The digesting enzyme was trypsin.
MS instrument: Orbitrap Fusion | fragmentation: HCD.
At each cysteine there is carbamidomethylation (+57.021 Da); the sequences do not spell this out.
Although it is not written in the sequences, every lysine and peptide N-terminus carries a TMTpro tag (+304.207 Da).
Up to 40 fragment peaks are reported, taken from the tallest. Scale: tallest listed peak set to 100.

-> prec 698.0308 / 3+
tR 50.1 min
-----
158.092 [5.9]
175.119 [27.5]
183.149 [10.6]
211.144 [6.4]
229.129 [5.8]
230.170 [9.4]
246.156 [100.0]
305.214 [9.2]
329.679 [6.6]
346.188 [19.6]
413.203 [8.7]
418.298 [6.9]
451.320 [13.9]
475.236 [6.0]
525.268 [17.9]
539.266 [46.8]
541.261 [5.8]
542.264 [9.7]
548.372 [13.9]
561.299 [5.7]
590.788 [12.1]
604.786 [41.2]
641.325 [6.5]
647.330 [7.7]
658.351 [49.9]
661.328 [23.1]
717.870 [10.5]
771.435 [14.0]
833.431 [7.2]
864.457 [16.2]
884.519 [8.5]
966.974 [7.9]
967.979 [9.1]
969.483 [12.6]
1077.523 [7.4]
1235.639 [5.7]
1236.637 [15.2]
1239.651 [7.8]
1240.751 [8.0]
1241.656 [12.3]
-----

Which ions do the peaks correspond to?
- 175.119: y1+ +R
- 246.156: y2+ +A
- 561.299: y5+ +LSD
- 658.351: y6+ +P
- 329.679: y6++
- 771.435: y7+ +L
- 884.519: y8+ +L
- 346.188: b3++ +RDD
- 475.236: b6++ +NSG
- 1077.523: b7+ +Q
- 539.266: b7++
- 604.786: b8++ +M
- 661.328: b9++ +L
- 717.870: b10++ +L
- 158.092: y1-NH3+
- 229.129: y2-NH3+
- 641.325: y6-NH3+
- 183.149: internal-LP-CO
- 211.144: internal-LP
- 413.203: internal-PLSD
- 305.214: cleaved tag

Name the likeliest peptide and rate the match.
RDDNSGQMLLPLSDAR
Estimated confidence: 99%
Also possible: n/a

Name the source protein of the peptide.
Plectin (Plec, P30427), residues 4006 to 4021.

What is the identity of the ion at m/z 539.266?
Ion: b7++. m/z: 539.266. Corresponds to the first 7 residues (RDDNSGQ), charge 2+.